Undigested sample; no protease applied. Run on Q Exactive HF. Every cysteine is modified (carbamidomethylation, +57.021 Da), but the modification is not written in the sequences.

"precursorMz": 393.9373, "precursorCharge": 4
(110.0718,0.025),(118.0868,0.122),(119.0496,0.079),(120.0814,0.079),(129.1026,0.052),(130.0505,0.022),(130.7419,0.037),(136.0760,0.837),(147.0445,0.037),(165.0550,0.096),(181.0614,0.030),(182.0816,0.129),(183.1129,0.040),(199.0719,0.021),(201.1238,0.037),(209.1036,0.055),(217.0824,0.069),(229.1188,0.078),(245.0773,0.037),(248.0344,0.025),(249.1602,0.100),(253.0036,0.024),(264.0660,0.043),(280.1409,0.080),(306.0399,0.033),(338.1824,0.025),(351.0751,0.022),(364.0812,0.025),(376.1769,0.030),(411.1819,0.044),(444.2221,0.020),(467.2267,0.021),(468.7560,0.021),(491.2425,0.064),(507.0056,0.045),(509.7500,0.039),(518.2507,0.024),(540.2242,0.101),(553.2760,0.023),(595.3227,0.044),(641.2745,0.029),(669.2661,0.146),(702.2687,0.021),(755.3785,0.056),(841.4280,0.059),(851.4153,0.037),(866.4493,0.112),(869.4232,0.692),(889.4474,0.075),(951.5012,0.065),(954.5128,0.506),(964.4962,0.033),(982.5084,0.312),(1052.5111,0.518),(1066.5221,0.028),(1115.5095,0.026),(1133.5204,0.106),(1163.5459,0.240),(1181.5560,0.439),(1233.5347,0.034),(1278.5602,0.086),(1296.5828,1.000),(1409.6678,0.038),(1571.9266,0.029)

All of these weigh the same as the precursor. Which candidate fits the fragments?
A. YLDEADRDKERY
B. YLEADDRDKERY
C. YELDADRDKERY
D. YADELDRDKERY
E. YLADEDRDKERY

Chosen: A (YLDEADRDKERY).

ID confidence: 99%
Peak annotations:
  136.08 immonium Y
  182.08 y1
  201.12 internal LD-CO
  217.08 internal DE-CO
  229.12 internal LD
  245.08 internal DE
  249.16 a2
  338.18 y2
  467.23 y3
  491.24 y7^2
  518.25 y8-NH3^2
  595.32 y4
  866.45 y6
  1052.51 y8
  1163.55 y9-H2O
  1181.56 y9
  1296.58 y10
  1409.67 y11